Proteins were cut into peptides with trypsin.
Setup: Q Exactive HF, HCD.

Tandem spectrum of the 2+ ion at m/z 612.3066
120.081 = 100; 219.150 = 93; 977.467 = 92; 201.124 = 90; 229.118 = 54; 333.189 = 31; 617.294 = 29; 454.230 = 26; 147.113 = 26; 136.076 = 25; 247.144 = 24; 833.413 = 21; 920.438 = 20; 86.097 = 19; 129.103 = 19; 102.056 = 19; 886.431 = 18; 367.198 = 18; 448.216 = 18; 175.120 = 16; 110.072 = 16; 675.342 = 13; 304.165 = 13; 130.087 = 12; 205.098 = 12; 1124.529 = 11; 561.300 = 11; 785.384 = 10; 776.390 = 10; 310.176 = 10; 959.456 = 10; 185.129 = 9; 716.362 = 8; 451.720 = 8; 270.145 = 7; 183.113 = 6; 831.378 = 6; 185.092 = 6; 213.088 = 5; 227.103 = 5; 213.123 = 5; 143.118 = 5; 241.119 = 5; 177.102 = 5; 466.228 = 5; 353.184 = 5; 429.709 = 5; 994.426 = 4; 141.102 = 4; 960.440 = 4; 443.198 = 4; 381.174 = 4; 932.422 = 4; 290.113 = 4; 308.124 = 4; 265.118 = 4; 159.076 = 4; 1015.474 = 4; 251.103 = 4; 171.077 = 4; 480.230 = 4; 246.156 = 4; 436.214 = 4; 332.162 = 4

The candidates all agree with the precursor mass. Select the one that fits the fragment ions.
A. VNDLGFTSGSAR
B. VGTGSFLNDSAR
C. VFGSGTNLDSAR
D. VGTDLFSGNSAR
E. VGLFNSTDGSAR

Candidate C, VFGSGTNLDSAR. Ion types: b and y; matched: 4 for A, 7 for B, 13 for C, 4 for D and 4 for E.

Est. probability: 99%
Identified fragments:
ion	m/z
imm L/I	86.097
imm F	120.081
internal GT	159.076
y1+	175.120
internal FG-CO	177.102
internal LD-CO	201.124
internal FG	205.098
a2+	219.150
internal LD	229.118
y2+	246.156
b2+	247.144
b3+	304.165
y3+	333.189
b5+	448.216
y9-H2O++	451.720
y10-H2O++	480.230
y5+	561.300
y6+	675.342
b8+	776.390
y8+	833.413
y9+	920.438
y10-H2O+	959.456
b10-H2O+	960.440
y10+	977.467
y11+	1124.529